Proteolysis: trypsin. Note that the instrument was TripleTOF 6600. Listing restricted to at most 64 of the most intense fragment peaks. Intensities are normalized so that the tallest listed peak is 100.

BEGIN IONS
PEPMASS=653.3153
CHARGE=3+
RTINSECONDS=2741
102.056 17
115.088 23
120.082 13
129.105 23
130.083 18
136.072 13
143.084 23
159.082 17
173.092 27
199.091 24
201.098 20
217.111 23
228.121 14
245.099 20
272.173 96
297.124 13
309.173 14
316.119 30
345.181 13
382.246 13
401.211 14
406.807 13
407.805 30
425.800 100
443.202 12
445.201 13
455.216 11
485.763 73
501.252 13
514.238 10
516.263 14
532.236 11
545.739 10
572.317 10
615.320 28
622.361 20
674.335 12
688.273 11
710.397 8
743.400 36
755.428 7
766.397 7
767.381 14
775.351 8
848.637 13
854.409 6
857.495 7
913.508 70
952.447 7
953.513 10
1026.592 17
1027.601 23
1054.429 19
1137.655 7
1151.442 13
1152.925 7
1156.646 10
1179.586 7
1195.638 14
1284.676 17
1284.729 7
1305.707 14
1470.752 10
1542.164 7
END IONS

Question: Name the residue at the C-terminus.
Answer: It is arginine (R).

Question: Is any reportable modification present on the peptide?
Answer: No modification to report.

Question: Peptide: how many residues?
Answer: 18 amino acid residues.

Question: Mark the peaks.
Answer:
ion	m/z
y2+ +PR	272.17
y3+ +E	401.21
y5+ +VD	615.32
y6+ +K	743.40
y8+ +GI	913.51
y9+ +L	1026.59
y11+ +EE	1284.68
y13+ +DA	1470.75
b2+ +AA	143.08
a2+	115.09
imm(E)	102.06

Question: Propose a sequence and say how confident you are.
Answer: AAESEDAEELGIKVDEPR
Chance of being right: 99%

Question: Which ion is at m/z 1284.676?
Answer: m/z 1284.676 is y11+: the last 11 residues (EELGIKVDEPR), charge 1+.

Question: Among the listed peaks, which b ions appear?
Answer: b2.

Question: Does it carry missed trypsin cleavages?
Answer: Yes: after K13 (1 in all).

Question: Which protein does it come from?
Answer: UPF0182 protein Cgl0786/cg0896 (Cgl0786, Q8NS93), residues 481 to 498.